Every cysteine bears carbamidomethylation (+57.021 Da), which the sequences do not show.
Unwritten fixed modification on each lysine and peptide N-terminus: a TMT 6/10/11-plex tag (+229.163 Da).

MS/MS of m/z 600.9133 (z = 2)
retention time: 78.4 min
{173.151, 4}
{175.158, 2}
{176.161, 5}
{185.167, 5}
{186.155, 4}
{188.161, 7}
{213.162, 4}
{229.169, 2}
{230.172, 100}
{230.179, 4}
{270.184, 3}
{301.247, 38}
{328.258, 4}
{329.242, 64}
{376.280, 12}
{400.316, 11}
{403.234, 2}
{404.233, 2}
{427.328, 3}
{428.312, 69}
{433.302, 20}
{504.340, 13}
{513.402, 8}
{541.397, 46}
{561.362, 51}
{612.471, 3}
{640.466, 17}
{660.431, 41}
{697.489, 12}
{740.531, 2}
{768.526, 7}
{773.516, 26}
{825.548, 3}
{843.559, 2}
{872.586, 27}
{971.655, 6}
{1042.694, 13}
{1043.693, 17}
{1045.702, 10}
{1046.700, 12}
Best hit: VVIVGAGK (almost certain)
Modified residues: only the fixed ones
Molecular formula: C50[13C]8H103N11[15N]2O13
Theoretical neutral mass: 1199.8007 Da
Precursor mass error: +9.4 ppm
Bonds covered: 7 of 7
Source protein: Trk system potassium uptake protein TrkA (Dhaf_2907, B8FYK7)
Residues: 3-10
Order taken from the database: none
Peak annotations: tag ion 230.172; b2 428.312; b1 329.242; y4 561.362; b3 541.397; y5 660.431; a1 301.247; y7 872.586; y6 773.516; y2 433.302; b4 640.466; y3 504.340; b5 697.489; y1 376.280; a2 400.316; a3 513.402; b6 768.526; internal VI-CO 185.167; internal VI 213.162; a4 612.471; internal IVG 270.184; b7 825.548; a6 740.531

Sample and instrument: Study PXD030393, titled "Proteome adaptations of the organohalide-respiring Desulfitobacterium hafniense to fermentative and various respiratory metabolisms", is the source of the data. The sample was taken from Desulfitobacterium hafniense DCB-2. Recorded for this sample: strain: DCB-2; material: cells; extract: OFF-Gel peptide fraction; fraction: 12. Digestion of the proteins employed trypsin. Precursors were fragmented using HCD; instrument: Orbitrap Fusion Lumos.